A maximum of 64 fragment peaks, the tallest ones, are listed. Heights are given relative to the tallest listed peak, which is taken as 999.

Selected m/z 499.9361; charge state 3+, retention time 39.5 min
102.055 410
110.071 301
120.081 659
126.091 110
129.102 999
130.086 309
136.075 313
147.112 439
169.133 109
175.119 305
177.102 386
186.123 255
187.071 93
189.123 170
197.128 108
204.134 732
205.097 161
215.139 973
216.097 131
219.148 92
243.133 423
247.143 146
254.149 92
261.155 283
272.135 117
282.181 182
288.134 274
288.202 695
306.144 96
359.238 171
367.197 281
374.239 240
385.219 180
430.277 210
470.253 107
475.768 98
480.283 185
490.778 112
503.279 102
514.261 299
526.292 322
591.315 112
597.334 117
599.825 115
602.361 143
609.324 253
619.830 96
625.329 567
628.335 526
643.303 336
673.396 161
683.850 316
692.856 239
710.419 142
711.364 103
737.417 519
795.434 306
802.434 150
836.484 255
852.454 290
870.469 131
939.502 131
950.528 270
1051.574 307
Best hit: IEGFTNVKELYGK [99%]
PTMs: none
Calculated mass: 1496.7875 Da
Precursor error: -0.7 ppm
Intensity explained: 61%
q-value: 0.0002
Protein match: PDZ domain-containing protein GIPC1 (GIPC1, O14908)
Species: Homo sapiens
Matched peaks: 102.055 E immonium; 120.081 F immonium; 129.102 y1-H2O; 130.086 y1-NH3; 136.075 Y immonium; 147.112 y1; 177.102 internal GF-CO; 186.123 y2-H2O; 187.071 internal EG; 204.134 y2; 205.097 internal GF; 215.139 a2; 216.097 internal TN; 243.133 b2; 288.134 internal GFT-H2O; 306.144 internal GFT; 367.197 y3; 475.768 y8^2; 480.283 y4; 526.292 y9^2; 591.315 y5-H2O; 599.825 y10^2; 609.324 y5; 628.335 y11^2; 683.850 y12-H2O^2; 692.856 y12^2; 737.417 y6; 836.484 y7; 950.528 y8; 1051.574 y9

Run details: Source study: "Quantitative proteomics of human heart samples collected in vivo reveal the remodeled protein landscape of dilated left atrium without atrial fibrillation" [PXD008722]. The biological material was derived from Homo sapiens. Recorded for this sample: material: right atrium biopsy; clinical group: mitral valve regurgitation; fraction: 12. Protease used: trypsin. Instrument and fragmentation method: Q Exactive, HCD.